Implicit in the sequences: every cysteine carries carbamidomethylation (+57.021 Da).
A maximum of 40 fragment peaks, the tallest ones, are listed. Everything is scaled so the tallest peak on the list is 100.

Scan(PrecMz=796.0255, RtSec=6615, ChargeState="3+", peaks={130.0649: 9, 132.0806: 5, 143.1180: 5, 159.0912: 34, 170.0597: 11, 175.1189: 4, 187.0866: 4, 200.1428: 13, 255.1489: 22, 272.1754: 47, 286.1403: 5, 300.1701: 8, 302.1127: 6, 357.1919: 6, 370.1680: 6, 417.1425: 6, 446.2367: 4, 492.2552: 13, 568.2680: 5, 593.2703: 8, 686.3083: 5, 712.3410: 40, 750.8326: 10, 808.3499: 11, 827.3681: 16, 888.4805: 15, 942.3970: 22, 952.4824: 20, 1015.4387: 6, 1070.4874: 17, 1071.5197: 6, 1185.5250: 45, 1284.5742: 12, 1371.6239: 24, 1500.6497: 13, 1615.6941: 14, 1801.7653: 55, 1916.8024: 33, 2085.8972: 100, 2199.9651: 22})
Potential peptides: {"WLGLDWDESVDKDN(+0.98)GYGPYR": "98%"}
Mods: deamidation on N14; Formula: C108H148N26O36; Bond coverage: 16 of 19; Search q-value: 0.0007; Organism: Staphylococcus aureus; Measured neutral mass: 2385.055 Da; Order taken from the database: G15-Y16, G17-Y19
Peak assignments:
1801.7653,y15
272.1754,a2
1185.5250,y10
712.3410,y6
159.0912,imm(W)
1916.8024,y16
1371.6239,y12
2199.9651,y19
942.3970,y8
1070.4874,y9
827.3681,y7
1615.6941,y14
492.2552,y4
1500.6497,y13
1284.5742,y11
808.3499,y14^2
750.8326,y13^2
593.2703,y10^2
300.1701,b2
302.1127,int. DW
357.1919,b3
417.1425,int. DWD
1015.4387,b8
686.3083,y12^2
286.1403,int. GLD
175.1189,y1

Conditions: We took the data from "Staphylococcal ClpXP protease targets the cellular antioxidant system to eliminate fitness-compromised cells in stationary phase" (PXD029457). The specimen is from Staphylococcus aureus. Protein digestion was performed with trypsin. These spectra were measured on Orbitrap Fusion Lumos.